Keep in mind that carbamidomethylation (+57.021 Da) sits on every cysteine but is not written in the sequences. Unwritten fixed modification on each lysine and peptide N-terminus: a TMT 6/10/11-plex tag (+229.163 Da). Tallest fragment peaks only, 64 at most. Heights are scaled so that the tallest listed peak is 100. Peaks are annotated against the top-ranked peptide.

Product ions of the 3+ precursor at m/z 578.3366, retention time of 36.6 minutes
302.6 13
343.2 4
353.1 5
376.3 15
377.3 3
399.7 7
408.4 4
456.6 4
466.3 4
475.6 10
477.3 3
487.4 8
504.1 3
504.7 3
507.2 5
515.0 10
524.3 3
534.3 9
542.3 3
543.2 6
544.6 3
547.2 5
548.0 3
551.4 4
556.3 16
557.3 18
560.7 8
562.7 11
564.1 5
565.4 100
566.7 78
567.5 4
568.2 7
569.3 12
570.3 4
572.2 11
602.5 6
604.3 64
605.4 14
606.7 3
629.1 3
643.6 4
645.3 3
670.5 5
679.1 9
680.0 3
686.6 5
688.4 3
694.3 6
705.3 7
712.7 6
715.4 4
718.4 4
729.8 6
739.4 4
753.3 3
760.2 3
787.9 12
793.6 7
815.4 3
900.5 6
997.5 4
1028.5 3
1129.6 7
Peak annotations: 302.6 is y3 2+, 343.2 is b1, 376.3 is y1, 377.3 is y1 iso1, 507.2 is y2, 515.0 is b7 2+, 556.3 is b8-H2O 2+, 565.4 is b8 2+, 604.3 is y3, 605.4 is y3 iso1, 688.4 is y4-NH3, 705.3 is y4, 715.4 is b4, 900.5 is b6, 1028.5 is b7, 1129.6 is b8
Leading candidate: IPQFGQQTPMK, near certain
Error: +7.6 ppm
Share of listed intensity explained: 44%
Backbone bonds with an ion: 7 of 10
Protein: Uncharacterized oxidoreductase YghA (yghA, P0AG85)
Location: 247-257
Organism: Escherichia coli

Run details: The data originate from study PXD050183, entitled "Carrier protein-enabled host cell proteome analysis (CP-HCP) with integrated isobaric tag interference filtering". The sample derives from Escherichia coli. Sample conditions: strain: DH5-alpha; material: cell lysate digest; medium: LB broth. Proteolysis: trypsin. Spectra from Orbitrap Fusion, fragmentation method CID. Low-resolution MS/MS; allow 0.5 m/z on fragment masses.